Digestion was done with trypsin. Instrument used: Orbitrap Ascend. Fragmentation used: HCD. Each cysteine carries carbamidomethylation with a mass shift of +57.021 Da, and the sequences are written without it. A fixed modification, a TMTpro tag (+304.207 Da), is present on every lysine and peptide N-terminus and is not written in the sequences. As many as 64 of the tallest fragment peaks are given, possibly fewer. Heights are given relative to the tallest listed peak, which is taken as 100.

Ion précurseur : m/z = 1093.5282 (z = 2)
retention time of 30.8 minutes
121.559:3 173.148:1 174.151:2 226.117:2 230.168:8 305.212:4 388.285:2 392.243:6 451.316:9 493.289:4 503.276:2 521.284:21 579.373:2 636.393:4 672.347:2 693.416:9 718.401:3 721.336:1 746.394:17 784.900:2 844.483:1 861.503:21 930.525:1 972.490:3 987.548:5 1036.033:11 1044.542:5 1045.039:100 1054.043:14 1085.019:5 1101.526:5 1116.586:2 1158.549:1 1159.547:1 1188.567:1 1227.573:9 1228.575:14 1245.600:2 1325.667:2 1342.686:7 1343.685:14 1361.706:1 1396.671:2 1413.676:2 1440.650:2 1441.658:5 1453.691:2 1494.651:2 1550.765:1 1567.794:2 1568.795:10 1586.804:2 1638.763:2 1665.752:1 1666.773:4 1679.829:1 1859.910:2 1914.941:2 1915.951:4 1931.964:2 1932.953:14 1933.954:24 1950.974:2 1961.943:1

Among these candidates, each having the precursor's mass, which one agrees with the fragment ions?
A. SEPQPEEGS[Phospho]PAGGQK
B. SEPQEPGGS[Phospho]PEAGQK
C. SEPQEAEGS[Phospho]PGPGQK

Choice A, SEPQPEEGS[Phospho]PAGGQK.

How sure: almost certain, 99%
Identified fragments: {"226.117": "int(PAG)", "305.212": "intact tag", "392.243": "b1", "451.316": "y1", "493.289": "a2", "503.276": "b2-H2O", "521.284": "b2", "579.373": "y2", "636.393": "y3", "693.416": "y4", "718.401": "a4", "746.394": "b4", "844.483": "y6-NH3", "861.503": "y6", "930.525": "y7-H3PO4", "972.490": "b6", "987.548": "y8-H3PO4", "1044.542": "precursor-H3PO4++", "1085.019": "precursor-NH3++", "1101.526": "b7", "1116.586": "y9-H3PO4", "1158.549": "b8", "1159.547": "b8 isotope", "1227.573": "b9-H3PO4", "1342.686": "y11-H3PO4", "1440.650": "y11", "1567.794": "y13-H3PO4", "1665.752": "y13"}